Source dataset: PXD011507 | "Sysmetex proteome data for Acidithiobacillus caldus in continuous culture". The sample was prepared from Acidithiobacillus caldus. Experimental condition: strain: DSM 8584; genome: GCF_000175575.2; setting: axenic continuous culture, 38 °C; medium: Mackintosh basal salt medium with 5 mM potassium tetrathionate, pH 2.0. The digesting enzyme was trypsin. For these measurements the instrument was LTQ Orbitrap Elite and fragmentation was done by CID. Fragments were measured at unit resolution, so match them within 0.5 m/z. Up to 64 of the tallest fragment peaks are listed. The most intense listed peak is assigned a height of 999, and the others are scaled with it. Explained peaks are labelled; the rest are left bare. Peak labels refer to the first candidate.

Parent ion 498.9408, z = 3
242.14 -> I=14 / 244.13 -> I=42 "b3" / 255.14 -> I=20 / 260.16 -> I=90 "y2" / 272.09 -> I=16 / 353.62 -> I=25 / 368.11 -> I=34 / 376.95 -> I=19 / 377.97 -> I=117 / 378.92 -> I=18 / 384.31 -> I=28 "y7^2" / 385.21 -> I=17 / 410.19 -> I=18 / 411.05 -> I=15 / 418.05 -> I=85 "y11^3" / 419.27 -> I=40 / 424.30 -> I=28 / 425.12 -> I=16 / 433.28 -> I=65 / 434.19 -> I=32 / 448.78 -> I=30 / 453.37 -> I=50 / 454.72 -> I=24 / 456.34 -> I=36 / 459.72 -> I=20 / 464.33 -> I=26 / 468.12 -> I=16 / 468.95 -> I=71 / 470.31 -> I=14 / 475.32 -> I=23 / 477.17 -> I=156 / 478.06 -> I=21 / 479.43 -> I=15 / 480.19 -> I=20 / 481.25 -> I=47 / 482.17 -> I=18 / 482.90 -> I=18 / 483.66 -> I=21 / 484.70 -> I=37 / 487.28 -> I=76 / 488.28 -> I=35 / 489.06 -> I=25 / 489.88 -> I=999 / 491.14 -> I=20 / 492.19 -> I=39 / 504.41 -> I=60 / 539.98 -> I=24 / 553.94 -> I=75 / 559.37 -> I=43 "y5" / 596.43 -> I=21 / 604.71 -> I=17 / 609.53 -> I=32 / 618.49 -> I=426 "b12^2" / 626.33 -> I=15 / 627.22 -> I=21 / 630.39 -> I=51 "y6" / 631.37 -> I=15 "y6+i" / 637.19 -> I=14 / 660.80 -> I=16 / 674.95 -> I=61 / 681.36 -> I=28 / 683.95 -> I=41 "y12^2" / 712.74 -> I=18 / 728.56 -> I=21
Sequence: AGDNRLTHAAVELK
Posterior probability: 0.99
Alternative assignments: none in contention
PTMs: none
Precursor error: +3.7 ppm
Matched intensity: 23%
Bond coverage: 6 of 13
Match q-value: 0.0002
Protein's organism: Acidithiobacillus caldus
Residues the ladder does not order: A1-G2, N4-T7, A10-E12, L13-K14